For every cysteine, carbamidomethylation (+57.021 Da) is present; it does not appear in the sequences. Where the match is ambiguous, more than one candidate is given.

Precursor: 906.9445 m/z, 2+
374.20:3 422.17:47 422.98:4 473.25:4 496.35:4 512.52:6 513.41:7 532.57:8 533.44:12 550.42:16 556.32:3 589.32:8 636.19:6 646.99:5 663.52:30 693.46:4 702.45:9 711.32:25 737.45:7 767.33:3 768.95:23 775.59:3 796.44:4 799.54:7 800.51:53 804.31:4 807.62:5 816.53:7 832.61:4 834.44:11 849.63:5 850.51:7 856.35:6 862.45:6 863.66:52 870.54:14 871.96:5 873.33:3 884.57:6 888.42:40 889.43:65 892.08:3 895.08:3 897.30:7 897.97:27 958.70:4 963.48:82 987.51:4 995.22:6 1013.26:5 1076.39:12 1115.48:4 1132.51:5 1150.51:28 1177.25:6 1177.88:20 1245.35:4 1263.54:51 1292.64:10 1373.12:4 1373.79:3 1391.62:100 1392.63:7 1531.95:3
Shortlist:
#1 YLDEDTIYHLQPSGR[Label:13C(6)] (99%)
Mods: a heavy SILAC label on R15
Chemical formula: C74[13C]6H119N21O27
Calculated monoisotopic mass: 1811.8786 Da
Mass error: -2.3 ppm
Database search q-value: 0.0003
Organism: Mus musculus
Order not fixed by the main ion series: Y1-L2, P12-R15
Peak annotations:
ion	m/z
b3-H2O	374.20
y4	422.17
y4 M+1	422.98
y5-NH3	533.44
y5	550.42
y10++	589.32
b5	636.19
y11++	646.99
y6	663.52
y12-H2O++	702.45
y12++	711.32
b6	737.45
y13++	768.95
y7	800.51
b7	850.51
p-H2O++	897.97
y8	963.48
b8	1013.26
y9	1076.39
b9-H2O	1132.51
b9	1150.51
y10	1177.88
b10	1263.54
y11	1292.64
b11	1391.62
b11 M+1	1392.63

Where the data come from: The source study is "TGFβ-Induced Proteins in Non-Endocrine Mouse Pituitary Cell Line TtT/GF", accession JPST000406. Source species: Mus musculus. The sample: strain: TtT/GF; material: cultured cells; silac mix: vehicle (light) and SB431542 TGFβ receptor I inhibitor (heavy); fraction: fraction 4. Proteins were proteolysed with trypsin. Tandem mass spectra were obtained on LTQ Orbitrap. Fragment m/z values are accurate only to about 0.5.